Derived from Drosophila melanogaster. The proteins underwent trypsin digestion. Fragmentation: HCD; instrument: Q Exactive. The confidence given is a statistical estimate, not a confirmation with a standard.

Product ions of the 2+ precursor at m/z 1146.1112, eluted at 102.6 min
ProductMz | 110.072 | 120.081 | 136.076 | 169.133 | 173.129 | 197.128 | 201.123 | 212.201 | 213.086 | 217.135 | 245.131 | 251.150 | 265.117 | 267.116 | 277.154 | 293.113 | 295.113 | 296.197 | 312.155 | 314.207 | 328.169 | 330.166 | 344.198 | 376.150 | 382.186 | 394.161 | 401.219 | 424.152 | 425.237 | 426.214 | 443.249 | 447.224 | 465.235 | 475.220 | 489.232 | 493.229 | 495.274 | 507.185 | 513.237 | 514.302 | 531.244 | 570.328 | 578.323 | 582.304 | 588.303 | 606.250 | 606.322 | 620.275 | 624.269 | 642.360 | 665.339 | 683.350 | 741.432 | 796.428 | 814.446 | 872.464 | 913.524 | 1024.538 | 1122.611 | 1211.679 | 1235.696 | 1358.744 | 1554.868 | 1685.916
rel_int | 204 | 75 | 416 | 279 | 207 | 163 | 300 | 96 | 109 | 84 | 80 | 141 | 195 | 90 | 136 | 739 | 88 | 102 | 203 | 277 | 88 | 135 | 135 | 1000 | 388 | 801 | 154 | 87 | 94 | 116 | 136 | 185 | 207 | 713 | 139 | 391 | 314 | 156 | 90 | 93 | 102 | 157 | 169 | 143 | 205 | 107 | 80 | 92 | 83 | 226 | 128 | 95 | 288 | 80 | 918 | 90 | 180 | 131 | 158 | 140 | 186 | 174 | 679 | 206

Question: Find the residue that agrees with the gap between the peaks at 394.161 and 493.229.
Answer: The step is 99.068; valine (V) has residue mass 99.068 and matches it.

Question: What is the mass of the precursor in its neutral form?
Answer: Take the m/z, subtract 1.00728, multiply what remains by 2, and you get 2290.208 Da.

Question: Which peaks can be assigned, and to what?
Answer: 570.33 [y5], 814.45 [y7], 1211.68 [y11], 1358.74 [y12], 1554.87 [y14], 1685.92 [y15], 293.11 [b2], 394.16 [b3], 493.23 [b4], 796.43 [y7-18], 1024.54 [y9-17], 376.15 [b3-18], 475.22 [b4-18], 588.30 [b5-18], 265.12 [a2], 465.24 [a4], 169.13 [internal-PV-28], 173.13 [internal-TV-28], 197.13 [internal-PV], 201.12 [internal-TV], 217.14 [internal-IM-28], 245.13 [internal-IM], 251.15 [internal-HI], 296.20 [internal-TVI-18], 312.16 [internal-ETV-18], 314.21 [internal-TVI], 328.17 [internal-MPV], 330.17 [internal-ETV], 344.20 [internal-VIM], 382.19 [internal-PFH], 401.22 [internal-PVFG], 443.25 [internal-ETVI], 495.27 [internal-PFHI], 514.30 [internal-PVFGI], 582.30 [internal-PFHIS], 642.36 [internal-PVFGIQ], 683.35 [internal-PFHIST], 110.07 [Imm-H], 120.08 [Imm-F], 136.08 [Imm-Y]

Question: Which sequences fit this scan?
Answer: YETVIMPVFGIQVPFHISTI [99%]

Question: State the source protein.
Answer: FACT complex subunit spt16 (dre4, Q8IRG6), residues 541 to 560.

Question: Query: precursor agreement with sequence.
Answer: A theoretical m/z of 1146.1109 puts the error at +0.3 ppm.

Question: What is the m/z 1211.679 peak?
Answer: mz=1211.679; ion=y11; description=the last 11 residues (GIQVPFHISTI), charge 1+

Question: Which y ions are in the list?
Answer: y5, y7, y11, y12, y14 and y15.